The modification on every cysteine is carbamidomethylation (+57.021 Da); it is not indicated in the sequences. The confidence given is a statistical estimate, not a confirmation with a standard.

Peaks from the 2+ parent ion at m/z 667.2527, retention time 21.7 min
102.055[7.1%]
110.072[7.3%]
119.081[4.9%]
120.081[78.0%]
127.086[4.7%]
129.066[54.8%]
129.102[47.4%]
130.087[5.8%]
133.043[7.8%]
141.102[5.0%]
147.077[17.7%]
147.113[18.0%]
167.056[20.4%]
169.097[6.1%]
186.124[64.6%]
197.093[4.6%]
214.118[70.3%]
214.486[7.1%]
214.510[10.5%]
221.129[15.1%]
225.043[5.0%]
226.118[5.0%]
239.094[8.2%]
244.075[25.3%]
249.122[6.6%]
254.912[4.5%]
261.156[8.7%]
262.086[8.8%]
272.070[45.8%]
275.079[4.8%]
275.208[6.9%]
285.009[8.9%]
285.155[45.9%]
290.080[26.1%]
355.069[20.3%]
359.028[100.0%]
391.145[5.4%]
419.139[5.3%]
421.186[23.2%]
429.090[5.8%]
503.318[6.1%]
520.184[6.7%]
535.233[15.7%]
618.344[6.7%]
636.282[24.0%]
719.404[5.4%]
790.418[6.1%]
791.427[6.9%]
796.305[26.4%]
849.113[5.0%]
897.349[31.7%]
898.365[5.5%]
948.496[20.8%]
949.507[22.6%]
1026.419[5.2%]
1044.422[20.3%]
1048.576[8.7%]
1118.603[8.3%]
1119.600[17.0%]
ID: ECFTCTNCNK (confidence 99%)
Modified residues: only the fixed ones | Molecular formula: C51H80N16O20S3 | Monoisotopic mass: 1332.4897 Da | Error: +0.9 ppm | Intensity explained: 38% | Protein match: Uncharacterized protein (DPMN_053199, A0A9D4HQ08) | Location: 438-447 | Observed mass: 1332.491 Da
Explained peaks: 102.055 [a1], 120.081 [Imm-F], 129.102 [y1-H2O], 130.087 [y1-NH3], 133.043 [Imm-C(cam)], 147.113 [y1], 261.156 [y2], 262.086 [a2], 272.070 [b2-H2O], 290.080 [b2], 419.139 [b3-H2O], 421.186 [y3], 520.184 [b4-H2O], 535.233 [y4], 636.282 [y5], 796.305 [y6], 897.349 [y7], 1026.419 [y8-H2O], 1044.422 [y8]

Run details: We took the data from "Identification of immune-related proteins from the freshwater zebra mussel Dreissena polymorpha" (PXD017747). The sample was obtained from Dreissena polymorpha. Cleaved with trypsin. The instrument was Q Exactive HF.